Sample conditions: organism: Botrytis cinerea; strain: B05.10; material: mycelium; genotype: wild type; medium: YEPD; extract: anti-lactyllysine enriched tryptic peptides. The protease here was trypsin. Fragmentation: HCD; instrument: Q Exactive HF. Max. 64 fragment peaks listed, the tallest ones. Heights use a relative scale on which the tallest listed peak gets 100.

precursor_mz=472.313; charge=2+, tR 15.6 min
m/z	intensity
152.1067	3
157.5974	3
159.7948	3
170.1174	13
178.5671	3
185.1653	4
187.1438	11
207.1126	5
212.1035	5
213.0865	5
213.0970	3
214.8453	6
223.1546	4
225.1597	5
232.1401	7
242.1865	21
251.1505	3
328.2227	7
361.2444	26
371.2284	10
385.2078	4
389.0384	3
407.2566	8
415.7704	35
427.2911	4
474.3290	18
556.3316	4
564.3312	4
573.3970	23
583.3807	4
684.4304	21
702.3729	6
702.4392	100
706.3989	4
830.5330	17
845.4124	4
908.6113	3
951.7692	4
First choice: LKEVLTIK, confident
PTMs: none
Chemical formula: C44H82N10O12
Observed mass: 942.611 Da
Marked peaks:
mz,ion
361.24,y3
474.33,y4
573.40,y5
702.44,y6
830.53,y7
415.77,y7^2+
242.19,b2
371.23,b3
583.38,b5
684.43,b6
407.26,y7-NH3^2+
225.16,b2-NH3
328.22,LTI internal
427.29,VLTI internal